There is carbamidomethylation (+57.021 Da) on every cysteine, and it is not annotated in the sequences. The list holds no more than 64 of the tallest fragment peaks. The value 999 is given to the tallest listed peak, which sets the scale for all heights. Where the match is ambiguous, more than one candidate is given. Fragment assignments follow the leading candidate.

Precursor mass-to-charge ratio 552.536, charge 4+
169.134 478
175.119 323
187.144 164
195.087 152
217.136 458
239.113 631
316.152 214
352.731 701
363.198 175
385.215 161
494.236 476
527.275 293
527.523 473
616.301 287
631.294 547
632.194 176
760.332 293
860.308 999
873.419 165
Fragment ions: 175.119 -> y1 +R; 363.198 -> y3 +ST; 494.236 -> y4 +M; 631.294 -> y5 +H; 316.152 -> y5^2+; 760.332 -> y6 +E; 873.419 -> y7 +L; 527.275 -> y18^4+; 239.113 -> b2 +TH; 527.523 -> y18^4+ 13C
Top hit: THEGKLQVELAQLEHMSTR
Estimated probability: 90%
Modifications: none | Molecular formula: C93H155N29O31S | Calculated mass: 2206.1165 Da | Bonds covered: 8 of 18 | Protein: GTPase HflX (hflX, Q88DD4) | Position in protein: 118-136 | Observed mass: 2206.115 Da | Stretches of unproven order: E3-Q12, S17-T18

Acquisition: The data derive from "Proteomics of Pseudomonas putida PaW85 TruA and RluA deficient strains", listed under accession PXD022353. Organism of origin: Pseudomonas putida KT2440. Recorded for this sample: strain: PaW85 (KT2440 isogenic); material: whole cells; genotype: wild type; medium: M9 glucose + casamino acids; time: mid-log phase. Peptides were generated by digestion with trypsin. Measured on LTQ Orbitrap XL.